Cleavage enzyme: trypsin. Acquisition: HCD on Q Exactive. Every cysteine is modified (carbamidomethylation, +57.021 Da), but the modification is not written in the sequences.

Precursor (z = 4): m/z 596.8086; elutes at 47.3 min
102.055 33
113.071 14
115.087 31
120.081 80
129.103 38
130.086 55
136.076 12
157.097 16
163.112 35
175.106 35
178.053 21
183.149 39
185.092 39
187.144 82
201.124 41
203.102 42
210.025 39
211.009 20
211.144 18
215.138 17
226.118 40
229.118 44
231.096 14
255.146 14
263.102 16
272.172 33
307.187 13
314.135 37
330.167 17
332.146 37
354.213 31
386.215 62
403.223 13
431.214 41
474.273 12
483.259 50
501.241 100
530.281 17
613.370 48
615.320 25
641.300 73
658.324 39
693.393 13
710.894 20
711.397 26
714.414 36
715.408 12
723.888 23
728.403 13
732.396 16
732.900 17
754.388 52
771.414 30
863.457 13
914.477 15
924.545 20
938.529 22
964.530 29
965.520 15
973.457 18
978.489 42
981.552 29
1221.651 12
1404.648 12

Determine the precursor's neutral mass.
The expression (m/z − 1.00728) × 4 evaluates to 2383.205 Da.

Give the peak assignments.
272.172 = y2 | 386.215 = y3 | 501.241 = y4 | 658.324 = y5 | 771.414 = y6 | 981.552 = y8 | 732.396 = y12^2 | 863.457 = y14^2 | 203.102 = b2 | 332.146 = b3 | 431.214 = b4 | 530.281 = b5 | 255.146 = y2-NH3 | 641.300 = y5-NH3 | 754.388 = y6-NH3 | 964.530 = y8-NH3 | 1221.651 = y10-NH3 | 723.888 = y12-NH3^2 | 185.092 = b2-H2O | 314.135 = b3-H2O | 175.106 = a2 | 183.149 = int PL-CO | 201.124 = int EV-CO | 211.144 = int PL | 226.118 = int PQ | 229.118 = int EV | 231.096 = int TE | 263.102 = int FD | 330.167 = int TEV | 354.213 = int PQK | 483.259 = int PQKE | 693.393 = int PQKEPL | 102.055 = Imm-E | 120.081 = Imm-F | 732.900 = y12^2 13C

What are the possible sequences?
#1 TTEVVEFDPQKEPLLR[+0.9840]DNPR: fairly high, 90%

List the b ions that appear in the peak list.
b2, b3, b4 and b5.

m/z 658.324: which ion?
That peak, m/z 658.324, is y5: the last 5 residues (RDNPR), charge 1+.

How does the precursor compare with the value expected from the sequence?
The calculated m/z comes out at 596.8078, for an error of +1.4 ppm.